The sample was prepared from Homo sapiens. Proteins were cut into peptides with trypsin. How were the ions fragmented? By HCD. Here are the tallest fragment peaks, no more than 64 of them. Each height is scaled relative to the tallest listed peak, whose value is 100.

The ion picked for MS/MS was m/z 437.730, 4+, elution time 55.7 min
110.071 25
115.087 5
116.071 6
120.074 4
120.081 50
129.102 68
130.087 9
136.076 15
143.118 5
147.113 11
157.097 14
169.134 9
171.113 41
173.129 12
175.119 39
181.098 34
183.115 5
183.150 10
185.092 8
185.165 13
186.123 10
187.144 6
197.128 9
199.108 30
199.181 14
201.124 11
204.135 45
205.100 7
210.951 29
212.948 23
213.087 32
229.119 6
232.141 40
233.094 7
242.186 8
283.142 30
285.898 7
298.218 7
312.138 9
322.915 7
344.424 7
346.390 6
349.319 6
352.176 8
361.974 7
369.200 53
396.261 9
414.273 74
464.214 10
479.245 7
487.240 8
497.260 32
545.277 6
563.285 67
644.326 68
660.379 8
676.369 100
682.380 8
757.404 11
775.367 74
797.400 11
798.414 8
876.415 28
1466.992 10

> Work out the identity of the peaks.
110.07 [imm(H)]; 120.08 [imm(F)]; 136.08 [imm(Y)]; 169.13 [internal VP-CO]; 171.11 [internal PT-CO]; 175.12 [y1]; 181.10 [internal PT-H2O]; 186.12 [b2]; 197.13 [internal VP]; 199.11 [internal PT]; 205.10 [internal TM-CO]; 232.14 [y2]; 233.09 [internal TM]; 283.14 [b3-H2O]; 352.18 [y3-NH3]; 369.20 [y3]; 464.21 [b4]; 479.25 [y4-H2O]; 487.24 [y8++]; 497.26 [y4]; 545.28 [b5-H2O]; 563.29 [b5]; 644.33 [y5]; 676.37 [b6]; 775.37 [y6]; 876.42 [y7]

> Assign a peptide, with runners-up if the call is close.
KGN[+0.9840]YVLVPTMFQHGR
How sure: 99%